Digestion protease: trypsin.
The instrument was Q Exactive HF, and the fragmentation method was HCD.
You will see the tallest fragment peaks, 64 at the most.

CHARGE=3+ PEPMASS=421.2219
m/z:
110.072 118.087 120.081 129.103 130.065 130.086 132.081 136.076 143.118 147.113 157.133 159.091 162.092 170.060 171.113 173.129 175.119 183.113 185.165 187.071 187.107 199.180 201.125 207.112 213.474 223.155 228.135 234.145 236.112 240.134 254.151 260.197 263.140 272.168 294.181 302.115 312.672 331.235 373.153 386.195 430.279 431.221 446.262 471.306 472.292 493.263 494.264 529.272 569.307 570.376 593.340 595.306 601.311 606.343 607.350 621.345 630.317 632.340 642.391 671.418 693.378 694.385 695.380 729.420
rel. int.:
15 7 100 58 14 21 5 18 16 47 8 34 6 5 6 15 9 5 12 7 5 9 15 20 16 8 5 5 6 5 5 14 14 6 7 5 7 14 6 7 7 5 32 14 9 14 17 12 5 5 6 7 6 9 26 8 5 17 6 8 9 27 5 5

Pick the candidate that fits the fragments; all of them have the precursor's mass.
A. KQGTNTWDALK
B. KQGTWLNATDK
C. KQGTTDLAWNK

A

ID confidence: 0.99
Interpreted peaks:
y(1) +K: 147.113
y(2) +L: 260.197
y(3) +A: 331.235
y(4) +D: 446.262
y(5) +W: 632.340
b(5): 529.272
b(6) +T: 630.317
y(1)-H2O: 129.103
y(1)-NH3: 130.086
b(2)-NH3: 240.134
internal WDA: 373.153
imm W: 159.091